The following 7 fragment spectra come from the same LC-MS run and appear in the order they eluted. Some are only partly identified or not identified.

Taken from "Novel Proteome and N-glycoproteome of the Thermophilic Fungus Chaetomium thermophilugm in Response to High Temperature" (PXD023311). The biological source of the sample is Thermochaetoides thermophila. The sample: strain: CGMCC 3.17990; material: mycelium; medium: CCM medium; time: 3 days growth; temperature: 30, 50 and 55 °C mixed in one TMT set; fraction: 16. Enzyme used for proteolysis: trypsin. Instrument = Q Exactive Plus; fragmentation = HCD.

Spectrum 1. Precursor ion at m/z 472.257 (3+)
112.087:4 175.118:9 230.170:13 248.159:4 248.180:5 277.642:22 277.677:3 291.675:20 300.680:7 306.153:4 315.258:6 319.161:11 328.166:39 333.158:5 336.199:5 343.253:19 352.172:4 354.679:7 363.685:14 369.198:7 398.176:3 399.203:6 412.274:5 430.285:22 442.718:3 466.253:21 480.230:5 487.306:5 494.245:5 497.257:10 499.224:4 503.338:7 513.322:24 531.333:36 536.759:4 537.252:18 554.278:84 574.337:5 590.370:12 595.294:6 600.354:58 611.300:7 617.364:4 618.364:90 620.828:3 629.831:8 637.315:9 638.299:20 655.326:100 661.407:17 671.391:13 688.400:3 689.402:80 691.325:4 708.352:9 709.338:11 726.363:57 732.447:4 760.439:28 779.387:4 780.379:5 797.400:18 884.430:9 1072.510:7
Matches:
#1 [+229.1629]-ISTSAATGQH[+57.0215]R, high, 90%
Annotated peaks: {"y5": 655.326, "b4": 618.364, "y4": 554.278, "b5": 689.402, "b4-H2O": 600.354, "y6": 726.363, "y5²⁺": 328.166, "b3": 531.333, "b6": 760.439, "b3-H2O": 513.322, "b2": 430.285, "y4²⁺": 277.642, "parent-H2O³⁺": 466.253, "y5-NH3": 638.299, "b1": 343.253, "y4-NH3": 537.252, "y7": 797.400, "a5": 661.407, "y6²⁺": 363.685, "whole tag": 230.170, "b5-H2O": 671.391, "a4": 590.370, "y6-NH3": 709.338, "y5-H2O²⁺": 319.161, "y3": 497.257, "y1": 175.118, "y8": 884.430, "y6-H2O": 708.352, "y5-H2O": 637.315, "y10": 1072.510, "y6-H2O²⁺": 354.679, "y2": 369.198, "a3": 503.338, "y7²⁺": 399.203, "a1": 315.258, "y3-NH3": 480.230, "y7-NH3": 780.379, "b2-H2O": 412.274, "a6": 732.447, "y10²⁺": 536.759, "Imm-R-NH3": 112.087, "y2-NH3": 352.172, "y7-H2O": 779.387, "b10²⁺": 620.828, "y8²⁺": 442.718}

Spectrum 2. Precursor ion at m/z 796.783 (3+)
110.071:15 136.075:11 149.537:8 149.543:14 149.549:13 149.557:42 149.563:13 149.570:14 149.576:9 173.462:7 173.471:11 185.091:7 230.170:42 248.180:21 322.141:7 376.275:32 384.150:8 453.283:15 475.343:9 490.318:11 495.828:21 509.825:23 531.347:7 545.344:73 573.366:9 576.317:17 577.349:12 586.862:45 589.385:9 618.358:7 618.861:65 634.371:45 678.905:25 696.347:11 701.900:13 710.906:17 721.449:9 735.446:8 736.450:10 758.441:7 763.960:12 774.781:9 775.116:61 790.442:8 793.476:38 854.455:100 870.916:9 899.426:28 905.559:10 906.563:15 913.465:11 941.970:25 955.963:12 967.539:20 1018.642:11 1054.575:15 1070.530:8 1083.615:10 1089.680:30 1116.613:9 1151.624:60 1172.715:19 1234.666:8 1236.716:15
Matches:
#1 [+229.1629]-FK[+229.1629]GNLAM[+15.9949]PSIGYGSNK[+229.1629] with an M+1 precursor, very high, 99%
Annotated peaks: {"y6": 854.455, "b6²⁺": 545.344, "b7²⁺": 618.861, "parent-CH4SO³⁺": 775.116, "y9": 1151.624, "y4": 634.371, "whole tag": 230.170, "y1": 376.275, "b6": 1089.680, "b5²⁺": 509.825, "y7": 967.539, "b7-CH4SO": 1172.715, "b9²⁺": 710.906, "y9²⁺": 576.317, "b4²⁺": 453.283, "b4+i": 906.563, "b7": 1236.716, "y8": 1054.575, "b9-H2O²⁺": 701.900, "y3": 577.349, "b5": 1018.642, "y2": 490.318, "Imm-Y": 136.075, "b4": 905.559, "parent-H2O³⁺": 790.442, "y10-CH4SO": 1234.666, "internal PS": 185.091, "b10-H2O²⁺": 758.441}

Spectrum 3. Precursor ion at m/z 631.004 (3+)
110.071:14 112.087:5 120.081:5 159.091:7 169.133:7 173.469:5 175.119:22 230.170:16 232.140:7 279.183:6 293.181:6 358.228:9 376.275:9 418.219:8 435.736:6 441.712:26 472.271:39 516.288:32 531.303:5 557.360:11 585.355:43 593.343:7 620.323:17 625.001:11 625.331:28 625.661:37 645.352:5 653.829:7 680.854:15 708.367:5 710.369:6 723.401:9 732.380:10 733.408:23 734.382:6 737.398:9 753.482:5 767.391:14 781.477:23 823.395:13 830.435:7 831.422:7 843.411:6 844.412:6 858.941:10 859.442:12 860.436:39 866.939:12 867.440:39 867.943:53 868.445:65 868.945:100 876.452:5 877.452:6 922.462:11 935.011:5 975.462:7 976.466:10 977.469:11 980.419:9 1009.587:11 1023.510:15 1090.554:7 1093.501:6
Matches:
#1 [+229.1629]-QNLPVIDQSNLWGR with a sodium ion in place of a proton (+21.982 Da) (unlocalised), high, 90%
Annotated peaks: {"b3": 585.355, "b2": 472.271, "y7": 860.436, "parent-NH3³⁺+i": 625.661, "parent-NH3³⁺": 625.331, "b5": 781.477, "y1": 175.119, "whole tag": 230.170, "y13²⁺": 767.391, "a3": 557.360, "parent-H2O³⁺": 625.001, "y6": 732.380, "y8-NH3": 980.419, "b1": 358.228, "y3": 418.219, "y11²⁺": 653.829, "Imm-W": 159.091, "y2": 232.140, "y12²⁺": 710.369, "y9-NH3": 1093.501, "y7-NH3+i": 844.412, "y7-NH3": 843.411, "a5": 753.482, "Imm-R-NH3": 112.087, "y5": 645.352, "y4": 531.303}

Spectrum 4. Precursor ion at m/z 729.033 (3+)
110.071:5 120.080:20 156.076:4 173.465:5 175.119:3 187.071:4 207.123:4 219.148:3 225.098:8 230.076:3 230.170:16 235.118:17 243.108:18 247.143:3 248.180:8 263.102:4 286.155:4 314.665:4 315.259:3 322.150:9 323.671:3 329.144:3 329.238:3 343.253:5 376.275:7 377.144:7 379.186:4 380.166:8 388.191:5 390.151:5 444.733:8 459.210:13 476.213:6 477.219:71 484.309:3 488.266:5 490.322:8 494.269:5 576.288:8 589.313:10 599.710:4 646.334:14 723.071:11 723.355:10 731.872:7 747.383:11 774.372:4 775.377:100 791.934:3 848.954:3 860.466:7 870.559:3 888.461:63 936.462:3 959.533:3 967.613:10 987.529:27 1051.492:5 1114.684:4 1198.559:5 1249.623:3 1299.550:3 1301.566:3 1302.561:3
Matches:
#1 [+229.1629]-GSNTGELVFDNVFVPHSH, very high, 99%
Annotated peaks: {"b6": 775.377, "y4": 477.219, "b7": 888.461, "b8": 987.529, "Imm-F": 120.080, "y2": 243.108, "internal PH": 235.118, "whole tag": 230.170, "b5": 646.334, "y4-H2O": 459.210, "a6": 747.383, "y6": 723.355, "b4": 589.313, "internal PHS": 322.150, "y2-H2O": 225.098, "y5": 576.288, "y3": 380.166, "a7": 860.466, "internal FDN": 377.144, "internal VFDN": 476.213, "Imm-H": 110.071, "y10": 1198.559, "y9": 1051.492, "b3": 488.266, "internal FD": 263.102, "internal GE": 187.071, "internal PH-CO": 207.123, "y1": 156.076, "internal DN": 230.076, "y8": 936.462, "internal VF-CO": 219.148, "b10": 1249.623, "internal DNV": 329.144, "internal VF": 247.143, "a8": 959.533}

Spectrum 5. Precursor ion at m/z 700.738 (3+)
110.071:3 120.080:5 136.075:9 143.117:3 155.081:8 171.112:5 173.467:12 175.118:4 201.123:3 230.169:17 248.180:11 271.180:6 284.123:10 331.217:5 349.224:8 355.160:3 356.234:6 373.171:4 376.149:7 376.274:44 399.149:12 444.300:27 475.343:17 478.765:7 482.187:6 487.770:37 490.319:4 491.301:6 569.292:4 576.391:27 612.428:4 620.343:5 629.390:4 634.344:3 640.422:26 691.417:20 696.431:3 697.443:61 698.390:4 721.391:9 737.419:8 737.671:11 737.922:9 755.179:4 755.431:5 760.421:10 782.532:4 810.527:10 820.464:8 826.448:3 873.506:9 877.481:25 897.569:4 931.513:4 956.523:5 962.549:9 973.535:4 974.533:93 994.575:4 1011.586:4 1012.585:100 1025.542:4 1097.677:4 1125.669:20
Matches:
#1 [+229.1629]-TLPVGLSDIPGEDTVK[+229.1629] with an M+1 precursor, very high, 99%
Annotated peaks: {"b8": 1012.585, "y7": 974.533, "b5": 697.443, "y1": 376.274, "y7²⁺": 487.770, "b2": 444.300, "y3": 576.391, "b4": 640.422, "y6": 877.481, "b9": 1125.669, "y4": 691.417, "y2": 475.343, "whole tag": 230.169, "internal PGED": 399.149, "b6": 810.527, "internal PGE": 284.123, "y12-H2O²⁺": 721.391, "y5": 820.464, "internal PG": 155.081, "y7-H2O²⁺": 478.765, "y7-H2O": 956.523, "b1": 331.217, "internal GL": 171.112, "internal PVGLSD": 569.292, "a4": 612.428, "a9": 1097.677, "a6": 782.532, "b8-H2O": 994.575, "internal GLSD": 373.171, "internal LS": 201.123, "internal GL-CO": 143.117}

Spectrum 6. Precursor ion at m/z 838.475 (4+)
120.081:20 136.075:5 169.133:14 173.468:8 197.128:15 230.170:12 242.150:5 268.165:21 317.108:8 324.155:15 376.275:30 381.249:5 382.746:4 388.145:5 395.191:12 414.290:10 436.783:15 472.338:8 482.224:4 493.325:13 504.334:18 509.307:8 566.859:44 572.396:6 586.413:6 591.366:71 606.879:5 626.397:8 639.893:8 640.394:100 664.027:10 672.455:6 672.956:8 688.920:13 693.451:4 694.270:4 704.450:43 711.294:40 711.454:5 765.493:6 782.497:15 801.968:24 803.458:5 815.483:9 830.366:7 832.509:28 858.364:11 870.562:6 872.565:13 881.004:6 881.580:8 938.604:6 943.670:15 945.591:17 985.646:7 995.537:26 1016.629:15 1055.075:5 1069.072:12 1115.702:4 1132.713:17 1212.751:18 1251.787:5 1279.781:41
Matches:
#1 [+229.1629]-K[+229.1629]AVDIFFPPEASNDFPVALQISQK[+229.1629] with an M+2 precursor, very high, 99%
Annotated peaks: {"b7²⁺": 640.394, "y3": 591.366, "b6²⁺": 566.859, "y4": 704.450, "b7": 1279.781, "y1": 376.275, "y5": 832.509, "b14²⁺": 995.537, "b10²⁺": 801.968, "internal PVA": 268.165, "Imm-F": 120.081, "y2": 504.334, "y9": 1212.751, "y6": 945.591, "b6": 1132.713, "b4²⁺": 436.783, "internal PPE": 324.155, "y7": 1016.629, "internal PV": 197.128, "internal PV-CO": 169.133, "b4": 872.565, "b5²⁺": 493.325, "b8²⁺": 688.920, "internal PPEA": 395.191, "b15²⁺": 1069.072, "whole tag": 230.170, "y5-NH3": 815.483, "internal SND": 317.108, "internal PVALQ": 509.307, "b5": 985.646, "b12²⁺": 881.004, "internal LQ": 242.150, "internal ASND": 388.145, "a7": 1251.787, "y9²⁺": 606.879, "internal PVAL": 381.249, "y8": 1115.702, "internal PPEAS": 482.224}

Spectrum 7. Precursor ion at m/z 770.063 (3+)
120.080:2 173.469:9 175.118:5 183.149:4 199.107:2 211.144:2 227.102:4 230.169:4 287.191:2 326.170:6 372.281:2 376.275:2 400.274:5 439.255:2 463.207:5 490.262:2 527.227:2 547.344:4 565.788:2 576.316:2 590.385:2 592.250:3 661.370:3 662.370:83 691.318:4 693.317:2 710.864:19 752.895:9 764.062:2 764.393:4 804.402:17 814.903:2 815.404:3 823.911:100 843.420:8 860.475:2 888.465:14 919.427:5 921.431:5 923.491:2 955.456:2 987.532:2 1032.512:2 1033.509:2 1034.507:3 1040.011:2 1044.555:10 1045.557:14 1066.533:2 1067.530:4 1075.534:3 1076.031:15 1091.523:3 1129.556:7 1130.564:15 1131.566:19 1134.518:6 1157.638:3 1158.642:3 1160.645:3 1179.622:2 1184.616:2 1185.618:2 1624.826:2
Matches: no reliable match